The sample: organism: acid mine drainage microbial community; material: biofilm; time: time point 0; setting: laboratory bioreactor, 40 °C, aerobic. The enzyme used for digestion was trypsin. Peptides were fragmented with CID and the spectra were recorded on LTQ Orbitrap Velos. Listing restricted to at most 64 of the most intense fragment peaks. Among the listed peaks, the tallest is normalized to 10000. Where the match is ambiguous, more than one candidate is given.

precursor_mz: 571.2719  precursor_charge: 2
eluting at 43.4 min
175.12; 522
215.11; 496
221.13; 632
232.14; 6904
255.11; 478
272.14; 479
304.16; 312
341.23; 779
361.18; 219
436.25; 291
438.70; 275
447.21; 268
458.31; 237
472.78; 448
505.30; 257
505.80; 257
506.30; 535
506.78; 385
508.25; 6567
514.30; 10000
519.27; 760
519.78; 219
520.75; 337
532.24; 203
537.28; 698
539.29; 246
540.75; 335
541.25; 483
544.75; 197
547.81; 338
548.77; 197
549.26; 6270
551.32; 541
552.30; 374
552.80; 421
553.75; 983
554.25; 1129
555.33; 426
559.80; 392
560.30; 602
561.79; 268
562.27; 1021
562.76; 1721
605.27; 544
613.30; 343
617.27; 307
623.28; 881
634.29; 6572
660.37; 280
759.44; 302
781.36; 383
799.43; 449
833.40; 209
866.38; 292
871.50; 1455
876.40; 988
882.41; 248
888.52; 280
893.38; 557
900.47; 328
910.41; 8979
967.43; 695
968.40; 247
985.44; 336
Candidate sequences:
- TFNRN(deam)FEGR	99%
Theoretical neutral mass: 1140.5312 Da | Error: -1.7 ppm | Cleavages seen: 7 of 8 | Neutral mass: 1140.529 Da
Labelled peaks: y1 at 175.12; y2-NH3 at 215.11; a2 at 221.13; y2 at 232.14; RN(deam) internal at 272.14; y3 at 361.18; y7-NH3++ at 438.70; y7++ at 447.21; y4 at 508.25; b4 at 519.27; y8++ at 520.75; precursor-H2O++ at 562.27; precursor-NH3++ at 562.76; y5-H2O at 605.27; b5-NH3 at 617.27; y5 at 623.28; b5 at 634.29; b6 at 781.36; y7-NH3 at 876.40; a7 at 882.41; b7-NH3 at 893.38; b7 at 910.41; b8 at 967.43